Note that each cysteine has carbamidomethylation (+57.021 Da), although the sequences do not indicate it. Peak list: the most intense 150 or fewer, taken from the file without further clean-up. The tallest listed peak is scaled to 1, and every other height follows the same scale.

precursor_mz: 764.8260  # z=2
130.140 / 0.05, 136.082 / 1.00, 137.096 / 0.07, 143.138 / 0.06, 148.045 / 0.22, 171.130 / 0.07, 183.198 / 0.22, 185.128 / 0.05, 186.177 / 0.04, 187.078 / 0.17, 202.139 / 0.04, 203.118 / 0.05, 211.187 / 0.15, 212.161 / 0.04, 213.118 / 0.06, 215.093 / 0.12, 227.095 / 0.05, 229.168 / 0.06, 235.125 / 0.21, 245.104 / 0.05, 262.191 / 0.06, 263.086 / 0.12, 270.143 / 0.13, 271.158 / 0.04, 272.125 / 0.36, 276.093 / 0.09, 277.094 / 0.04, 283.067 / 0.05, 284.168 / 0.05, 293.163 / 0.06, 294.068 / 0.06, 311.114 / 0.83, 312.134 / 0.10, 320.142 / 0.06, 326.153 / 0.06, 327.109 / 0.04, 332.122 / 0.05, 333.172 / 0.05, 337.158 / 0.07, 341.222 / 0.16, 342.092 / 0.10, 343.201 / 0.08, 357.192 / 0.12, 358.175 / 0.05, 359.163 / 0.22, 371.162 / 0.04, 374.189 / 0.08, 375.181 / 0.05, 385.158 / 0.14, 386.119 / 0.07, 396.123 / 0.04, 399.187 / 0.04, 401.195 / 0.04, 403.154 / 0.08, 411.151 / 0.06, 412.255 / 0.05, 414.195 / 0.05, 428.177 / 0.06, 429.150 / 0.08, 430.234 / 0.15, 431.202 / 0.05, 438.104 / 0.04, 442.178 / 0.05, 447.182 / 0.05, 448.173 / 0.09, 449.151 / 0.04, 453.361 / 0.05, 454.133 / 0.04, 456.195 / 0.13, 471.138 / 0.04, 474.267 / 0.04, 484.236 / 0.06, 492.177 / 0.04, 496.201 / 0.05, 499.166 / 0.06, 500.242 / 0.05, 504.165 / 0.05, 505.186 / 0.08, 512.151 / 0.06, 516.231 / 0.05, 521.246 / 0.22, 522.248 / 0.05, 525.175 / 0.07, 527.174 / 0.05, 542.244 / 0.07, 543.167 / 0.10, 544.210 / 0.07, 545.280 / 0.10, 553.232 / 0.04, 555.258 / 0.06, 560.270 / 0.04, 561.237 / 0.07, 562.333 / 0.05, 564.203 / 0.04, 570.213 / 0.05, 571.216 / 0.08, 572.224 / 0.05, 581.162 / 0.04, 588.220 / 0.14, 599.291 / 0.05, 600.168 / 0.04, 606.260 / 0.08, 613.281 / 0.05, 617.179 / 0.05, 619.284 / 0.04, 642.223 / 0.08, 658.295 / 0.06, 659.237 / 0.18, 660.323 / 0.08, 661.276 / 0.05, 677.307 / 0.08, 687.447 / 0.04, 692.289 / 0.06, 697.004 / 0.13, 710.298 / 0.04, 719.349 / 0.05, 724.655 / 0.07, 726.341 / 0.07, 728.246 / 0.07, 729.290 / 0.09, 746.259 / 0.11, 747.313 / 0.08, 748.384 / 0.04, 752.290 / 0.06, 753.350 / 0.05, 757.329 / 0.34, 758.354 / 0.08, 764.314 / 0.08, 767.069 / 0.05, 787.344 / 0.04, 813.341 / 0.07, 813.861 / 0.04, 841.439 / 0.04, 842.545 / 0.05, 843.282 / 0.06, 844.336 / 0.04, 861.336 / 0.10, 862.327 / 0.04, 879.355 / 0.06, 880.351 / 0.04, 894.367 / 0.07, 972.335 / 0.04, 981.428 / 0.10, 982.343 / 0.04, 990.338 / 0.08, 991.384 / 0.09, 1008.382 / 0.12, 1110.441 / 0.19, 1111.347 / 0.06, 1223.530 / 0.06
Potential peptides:
#1 DFGQGTASDEPIYE - 0.99
Cleavages seen: 7 of 13
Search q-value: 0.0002
Protein: Uncharacterized protein (Tery_2900, Q110K6)
Position in protein: 179-192
Species: Trichodesmium erythraeum
Stretches of unproven order: D1-Q4, S8-D9, P11-I12, Y13-E14
Marked peaks: y2 = 311.114, b4 = 448.173, b5 = 505.186, y4 = 521.246, y4 13C = 522.248, b6-H2O = 588.220, b6 = 606.260, b7 = 677.307, b8-NH3 = 747.313, b9-H2O = 861.336, b9-NH3 = 862.327, b9 = 879.355, b9 13C = 880.351, b10-H2O = 990.338, b10-NH3 = 991.384, b10 = 1008.382

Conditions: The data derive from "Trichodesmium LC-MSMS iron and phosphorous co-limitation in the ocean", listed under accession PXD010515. The sample material stems from Trichodesmium erythraeum IMS101. Protein digestion was performed with trypsin. Which instrument? Orbitrap Fusion.